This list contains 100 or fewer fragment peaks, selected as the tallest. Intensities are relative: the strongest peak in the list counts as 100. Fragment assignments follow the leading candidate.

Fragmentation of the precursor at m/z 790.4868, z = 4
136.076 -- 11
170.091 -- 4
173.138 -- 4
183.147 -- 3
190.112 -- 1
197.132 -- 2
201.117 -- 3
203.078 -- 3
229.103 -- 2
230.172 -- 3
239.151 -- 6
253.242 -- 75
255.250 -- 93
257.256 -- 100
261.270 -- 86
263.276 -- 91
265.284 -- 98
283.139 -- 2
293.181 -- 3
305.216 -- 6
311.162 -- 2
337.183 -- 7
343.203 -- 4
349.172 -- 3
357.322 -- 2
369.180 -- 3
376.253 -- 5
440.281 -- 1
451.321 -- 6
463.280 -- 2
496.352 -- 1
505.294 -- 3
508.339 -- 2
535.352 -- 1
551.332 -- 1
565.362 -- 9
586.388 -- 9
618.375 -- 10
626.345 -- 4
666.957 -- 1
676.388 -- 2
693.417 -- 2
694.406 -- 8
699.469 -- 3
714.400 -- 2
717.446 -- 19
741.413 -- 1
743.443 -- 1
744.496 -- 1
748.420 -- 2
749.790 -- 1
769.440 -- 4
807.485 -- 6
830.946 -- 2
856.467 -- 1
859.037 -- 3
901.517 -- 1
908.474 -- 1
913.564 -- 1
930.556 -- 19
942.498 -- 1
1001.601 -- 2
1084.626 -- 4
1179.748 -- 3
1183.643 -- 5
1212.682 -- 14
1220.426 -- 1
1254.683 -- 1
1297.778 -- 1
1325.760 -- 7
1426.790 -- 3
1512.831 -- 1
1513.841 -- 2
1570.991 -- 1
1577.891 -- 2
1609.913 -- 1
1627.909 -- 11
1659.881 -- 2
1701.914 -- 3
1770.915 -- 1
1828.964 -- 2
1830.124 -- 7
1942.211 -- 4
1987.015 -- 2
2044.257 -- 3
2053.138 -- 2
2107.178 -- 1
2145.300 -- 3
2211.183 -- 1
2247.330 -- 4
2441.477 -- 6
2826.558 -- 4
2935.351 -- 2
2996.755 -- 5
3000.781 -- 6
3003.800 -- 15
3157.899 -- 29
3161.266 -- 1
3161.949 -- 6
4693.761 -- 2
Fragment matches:
| m/z | ion |
|---|---|
| 451.321 | y1 +K(+304.21) |
| 859.037 | y7²⁺ |
| 1830.124 | y8 +L |
| 2044.257 | y10 +TI |
| 2145.300 | y11 +T |
| 376.253 | b1 +(+304.21)-A |
| 505.294 | b2 +E |
| 618.375 | b3 +I |
| 717.446 | b4 +V |
| 913.564 | b6 +PV |
| 305.216 | tag ion |
Peptide candidates:
- (+304.21)-AEIVPVTTTILDDK(+304.21)GNK(+304.21)K(+304.21)	0.85
- something else	0.15
Modified residues: a TMTpro tag on the N-terminus, a TMTpro tag on K14, a TMTpro tag on K17 and a TMTpro tag on K18
Elemental formula: C117[13C]28H248N26[15N]8O41
Calculated monoisotopic mass: 3157.9068 Da
Explained intensity: 7%
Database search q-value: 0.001
Measured neutral mass: 3157.918 Da
Residues the ladder does not order: P5-V6, T9-I10, D12-K17

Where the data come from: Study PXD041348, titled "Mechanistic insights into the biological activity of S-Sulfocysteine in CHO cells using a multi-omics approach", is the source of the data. Source organism: Cricetulus griseus. Sample details: run type: fraction series; strain: CHO-K1 GS; material: cells; extract: tryptic peptides, high pH reversed-phase fraction; fraction: fraction 4. The protein sample was treated with trypsin for digestion. The mass spectrometer was timsTOF Pro.